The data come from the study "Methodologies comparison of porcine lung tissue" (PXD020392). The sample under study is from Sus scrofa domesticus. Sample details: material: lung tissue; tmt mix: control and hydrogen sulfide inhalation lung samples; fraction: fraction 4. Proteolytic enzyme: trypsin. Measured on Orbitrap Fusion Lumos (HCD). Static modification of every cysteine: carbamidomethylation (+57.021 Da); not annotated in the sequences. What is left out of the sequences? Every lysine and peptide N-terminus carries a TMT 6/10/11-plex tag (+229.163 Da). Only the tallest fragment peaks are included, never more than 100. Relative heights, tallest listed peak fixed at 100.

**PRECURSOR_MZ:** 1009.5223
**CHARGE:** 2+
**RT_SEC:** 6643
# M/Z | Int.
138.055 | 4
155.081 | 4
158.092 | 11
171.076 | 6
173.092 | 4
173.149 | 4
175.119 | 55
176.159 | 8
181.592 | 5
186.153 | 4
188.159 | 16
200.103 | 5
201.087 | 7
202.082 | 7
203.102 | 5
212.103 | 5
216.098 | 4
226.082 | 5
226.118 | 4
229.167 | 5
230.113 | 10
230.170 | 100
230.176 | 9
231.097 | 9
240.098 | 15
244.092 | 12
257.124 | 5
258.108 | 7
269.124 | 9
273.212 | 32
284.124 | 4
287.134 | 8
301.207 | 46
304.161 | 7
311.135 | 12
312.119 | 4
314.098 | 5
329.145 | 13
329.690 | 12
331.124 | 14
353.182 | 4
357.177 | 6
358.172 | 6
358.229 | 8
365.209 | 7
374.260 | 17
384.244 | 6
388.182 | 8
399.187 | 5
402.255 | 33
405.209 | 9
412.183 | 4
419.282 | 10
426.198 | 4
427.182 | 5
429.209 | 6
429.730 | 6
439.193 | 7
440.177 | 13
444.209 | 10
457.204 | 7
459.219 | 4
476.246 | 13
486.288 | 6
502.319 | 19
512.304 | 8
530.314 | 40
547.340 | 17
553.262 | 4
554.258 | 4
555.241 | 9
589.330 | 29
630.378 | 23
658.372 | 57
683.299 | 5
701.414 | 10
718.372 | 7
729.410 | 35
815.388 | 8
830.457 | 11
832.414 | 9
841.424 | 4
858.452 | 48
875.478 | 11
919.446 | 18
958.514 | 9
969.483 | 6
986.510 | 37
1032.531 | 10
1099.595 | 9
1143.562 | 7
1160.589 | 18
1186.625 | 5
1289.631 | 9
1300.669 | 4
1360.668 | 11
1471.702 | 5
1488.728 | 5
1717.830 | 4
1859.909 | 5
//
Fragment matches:
175.12,y1 +R
304.16,y2 +E
405.21,y3 +T
476.25,y4 +A
589.33,y5 +L
718.37,y6 +E
832.41,y7 +N
919.45,y8 +S
1032.53,y9 +L
1160.59,y10 +Q
1289.63,y11 +E
1360.67,y12 +A
1488.73,y13 +Q
1717.83,y15 +TQ
301.21,b1 +A
402.26,b2 +T
530.31,b3 +Q
658.37,b4 +Q
729.41,b5 +A
858.45,b6 +E
986.51,b7 +Q
1099.60,b8 +L
1186.63,b9 +S
1300.67,b10 +N
158.09,y1-NH3
287.13,y2-NH3
388.18,y3-NH3
459.22,y4-NH3
815.39,y7-NH3
1143.56,y10-NH3
1471.70,y13-NH3
384.24,b2-H2O
512.30,b3-H2O
841.42,b6-NH3
969.48,b7-NH3
273.21,a1
374.26,a2
502.32,a3
630.38,a4
701.41,a5
830.46,a6
958.51,a7
155.08,int. AT-H2O
173.09,int. AT
200.10,int. QA
201.09,int. AE
202.08,int. SN
203.10,int. TE-CO
212.10,int. TQ-H2O
216.10,int. NE-CO
226.08,int. NE-H2O
230.11,int. TQ
231.10,int. TE
240.10,int. EQ-H2O
244.09,int. NE
257.12,int. QQ
258.11,int. EQ
311.14,int. QAE-H2O
329.15,int. QAE
331.12,int. SNE
357.18,int. NEL
358.17,int. TQQ
429.21,int. TQQA
444.21,int. LSNE
457.20,int. QQAE
230.17,intact tag
Plausible peptides:
#1 ATQQAEQLSNELATER [99%]
Elemental formula: C80[13C]4H141N24[15N]O32
Monoisotopic mass: 2017.0279 Da
Share of listed intensity explained: 81%
Backbone bonds with an ion: 15 of 15
Measured neutral mass: 2017.030 Da